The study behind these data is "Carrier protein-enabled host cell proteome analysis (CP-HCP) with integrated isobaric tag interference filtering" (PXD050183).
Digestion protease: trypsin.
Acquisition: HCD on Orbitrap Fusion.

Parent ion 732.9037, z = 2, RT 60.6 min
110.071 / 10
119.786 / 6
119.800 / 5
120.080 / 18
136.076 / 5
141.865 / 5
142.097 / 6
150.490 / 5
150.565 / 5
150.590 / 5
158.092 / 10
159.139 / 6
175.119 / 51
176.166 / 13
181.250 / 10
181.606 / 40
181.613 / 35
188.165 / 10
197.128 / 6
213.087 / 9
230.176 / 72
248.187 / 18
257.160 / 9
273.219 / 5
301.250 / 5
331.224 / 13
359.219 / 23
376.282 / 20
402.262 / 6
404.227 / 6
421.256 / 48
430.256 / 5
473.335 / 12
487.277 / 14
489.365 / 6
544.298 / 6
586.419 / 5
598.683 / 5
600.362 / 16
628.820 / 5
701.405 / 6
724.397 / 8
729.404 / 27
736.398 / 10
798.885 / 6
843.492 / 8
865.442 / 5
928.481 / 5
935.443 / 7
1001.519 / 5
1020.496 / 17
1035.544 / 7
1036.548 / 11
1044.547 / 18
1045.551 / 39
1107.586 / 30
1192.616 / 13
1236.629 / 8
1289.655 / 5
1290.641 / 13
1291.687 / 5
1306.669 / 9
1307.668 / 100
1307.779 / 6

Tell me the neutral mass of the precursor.
1463.793 Da, i.e. (m/z − 1.00728) × 2.

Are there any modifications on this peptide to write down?
Yes. Present: a TMT 6/10/11-plex tag on the N-terminus.

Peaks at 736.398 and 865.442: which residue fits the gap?
The peaks are 129.044 apart, matching glutamate (E) with residue mass 129.043.

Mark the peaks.
175.12: y1
421.26: y3
729.40: b5
359.22: b1
1044.55: b8
120.08: imm(F)
600.36: b4
487.28: b3
331.22: a1
158.09: y1-17
736.40: y6
257.16: y2-17
724.40: prec-17^2
1035.54: y9
402.26: a2
404.23: y3-17
701.41: a5
865.44: y7
430.26: b2

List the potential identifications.
[TMT6plex]-EAGIELSDFVR
Conf.: near certain

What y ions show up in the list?
y1, y3, y6, y7 and y9.

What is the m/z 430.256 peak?
Identity of m/z 430.256: b2 - the first 2 residues (EA), charge 1+.